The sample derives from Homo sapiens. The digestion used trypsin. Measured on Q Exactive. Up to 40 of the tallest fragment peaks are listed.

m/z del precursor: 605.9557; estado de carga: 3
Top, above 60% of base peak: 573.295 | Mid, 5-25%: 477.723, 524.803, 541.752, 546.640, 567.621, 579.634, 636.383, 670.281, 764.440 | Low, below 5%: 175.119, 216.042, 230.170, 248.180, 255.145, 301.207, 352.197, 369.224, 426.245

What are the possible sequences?
(+229.16)-AGY(+79.97)S(+79.97)QRGAPLGPPR (99%)

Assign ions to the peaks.
573.295 = parent-H3PO4(3+), 636.383 = y(6), 764.440 = y(8), 524.803 = y(10)(2+), 477.723 = b(6)-H3PO4(2+), 670.281 = b(4)-H3PO4, 541.752 = b(8)-H3PO4(2+), 426.245 = y(4), 230.170 = tag ion, 352.197 = y(3)-NH3, 369.224 = y(3), 175.119 = y(1), 216.042 = immonium Y(ph), 301.207 = b(1), 255.145 = y(2)-NH3

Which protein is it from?
Heterogeneous nuclear ribonucleoprotein R (HNRNPR, O43390), residues 527 to 540.

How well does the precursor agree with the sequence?
m/z calculated: 605.9550. Resulting error: +1.1 ppm.

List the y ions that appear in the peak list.
y1, y3, y4, y6, y8 and y10.

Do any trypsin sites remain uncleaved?
The number of missed sites is 1: after R6.